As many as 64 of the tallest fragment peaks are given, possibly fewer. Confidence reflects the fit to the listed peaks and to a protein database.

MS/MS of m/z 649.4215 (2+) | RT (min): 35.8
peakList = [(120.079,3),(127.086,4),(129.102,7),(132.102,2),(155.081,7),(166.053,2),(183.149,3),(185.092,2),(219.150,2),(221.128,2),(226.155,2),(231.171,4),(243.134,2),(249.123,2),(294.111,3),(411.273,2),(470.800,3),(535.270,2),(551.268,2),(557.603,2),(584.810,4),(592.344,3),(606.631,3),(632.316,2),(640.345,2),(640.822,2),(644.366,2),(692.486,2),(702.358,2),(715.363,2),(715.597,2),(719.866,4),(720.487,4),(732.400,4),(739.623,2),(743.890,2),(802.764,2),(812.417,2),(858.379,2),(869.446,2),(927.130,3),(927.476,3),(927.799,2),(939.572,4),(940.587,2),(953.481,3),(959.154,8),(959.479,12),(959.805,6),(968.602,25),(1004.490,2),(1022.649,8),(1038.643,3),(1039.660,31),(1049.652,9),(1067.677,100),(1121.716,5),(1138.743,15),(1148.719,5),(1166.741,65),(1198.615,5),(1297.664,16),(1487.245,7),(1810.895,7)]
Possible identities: {"KPRKPITFVVL": 0.99}
Formula: C63H108N16O13 | Theoretical neutral mass: 1296.8282 Da | Protein's organism: Homo sapiens | Observed mass: 1296.828 Da
Matched peaks: immonium F 120.079, y1 132.102, internal TF-28 221.128, b2 226.155, y2 231.171, internal TF 249.123, b7^2+ 411.273, b6 720.487, b8 968.602, b9-18 1049.652, b9 1067.677, a10 1138.743, b10 1166.741

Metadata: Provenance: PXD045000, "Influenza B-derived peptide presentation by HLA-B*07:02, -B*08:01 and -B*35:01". The analysed material came from Homo sapiens. Recorded for this sample: strain: C1R.B*07:02; material: B-lymphoblastoid cells; genotype: transfected with HLA-B*07:02; treatment: uninfected; extract: HLA class I peptides immunopurified with W6/32 antibody; fraction: pool 7. Peptides analyzed as is, no protease digest. The instrument used was Q Exactive.